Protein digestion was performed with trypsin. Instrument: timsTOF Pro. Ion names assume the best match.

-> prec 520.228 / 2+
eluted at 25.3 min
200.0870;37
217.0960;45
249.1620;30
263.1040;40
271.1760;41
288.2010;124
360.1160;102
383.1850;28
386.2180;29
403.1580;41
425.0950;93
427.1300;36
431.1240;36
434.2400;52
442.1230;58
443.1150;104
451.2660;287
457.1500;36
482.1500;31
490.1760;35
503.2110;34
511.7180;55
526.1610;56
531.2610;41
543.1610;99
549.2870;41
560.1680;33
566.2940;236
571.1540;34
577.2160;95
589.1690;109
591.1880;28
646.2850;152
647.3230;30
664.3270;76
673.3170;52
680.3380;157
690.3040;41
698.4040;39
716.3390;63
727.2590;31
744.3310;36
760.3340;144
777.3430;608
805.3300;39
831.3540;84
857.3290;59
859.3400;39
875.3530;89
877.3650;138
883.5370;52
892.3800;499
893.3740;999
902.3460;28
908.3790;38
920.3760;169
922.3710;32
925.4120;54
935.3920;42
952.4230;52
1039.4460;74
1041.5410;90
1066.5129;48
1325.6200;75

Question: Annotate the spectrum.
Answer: y2 (288.2010); y3 (451.2660); y4 (566.2940); y5 (680.3380); y6 (777.3430); y7 (892.3800); b2 (263.1040); b3 (360.1160); y2-NH3 (271.1760); y3-NH3 (434.2400); y6-NH3 (760.3340); y7-NH3 (875.3530); precursor-NH3++ (511.7180); precursor (1039.4460); int. DD[Dehydrated]ND (442.1230)

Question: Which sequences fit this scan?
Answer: FDD[Dehydrated]NDYLR
Estimated probability: 90%

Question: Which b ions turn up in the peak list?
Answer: b2 and b3.

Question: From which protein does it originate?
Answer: TonB-dependent receptor (BKM63_07250, A0A1J7BVF0), residues 315 to 322; number of other genes with the same peptide: 1.